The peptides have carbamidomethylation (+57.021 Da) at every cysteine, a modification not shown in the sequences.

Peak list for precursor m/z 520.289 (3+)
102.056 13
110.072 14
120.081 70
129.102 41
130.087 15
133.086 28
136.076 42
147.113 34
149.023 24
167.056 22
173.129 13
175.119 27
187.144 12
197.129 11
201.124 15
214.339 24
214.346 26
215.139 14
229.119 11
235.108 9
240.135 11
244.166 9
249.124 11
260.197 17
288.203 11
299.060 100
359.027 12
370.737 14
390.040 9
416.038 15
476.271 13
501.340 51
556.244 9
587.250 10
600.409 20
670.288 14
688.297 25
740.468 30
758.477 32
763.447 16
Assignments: 102.056 imm(E), 129.102 y1-H2O+, 130.087 y1-NH3+, 147.113 y1+, 260.197 y2+, 370.737 y7-H2O++, 501.340 y4+, 587.250 b5+, 600.409 y5+, 670.288 b6-H2O+, 688.297 b6+, 740.468 y7-H2O+, 758.477 y7+
Top candidate: NPM(+15.99)VETLGTVLQLK
Est. probability: 0.99
Modifications: oxidation on M3
Monoisotopic mass: 1557.8436 Da
Cleavages seen: 7 of 13
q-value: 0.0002
Residues whose order the peaks leave open: N1-E5, G8-T9, L11-Q12

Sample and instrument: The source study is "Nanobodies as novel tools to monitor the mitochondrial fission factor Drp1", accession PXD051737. Source species: Homo sapiens. Sample conditions: strain: HEK293; material: cell lysate pull-down (bound fraction); extract: nanotrap immunoprecipitation. The digesting enzyme was trypsin. Source instrument: Q Exactive HF. The peak lists were processed by MaxQuant, which moves fragments of known charge to their 1+ m/z.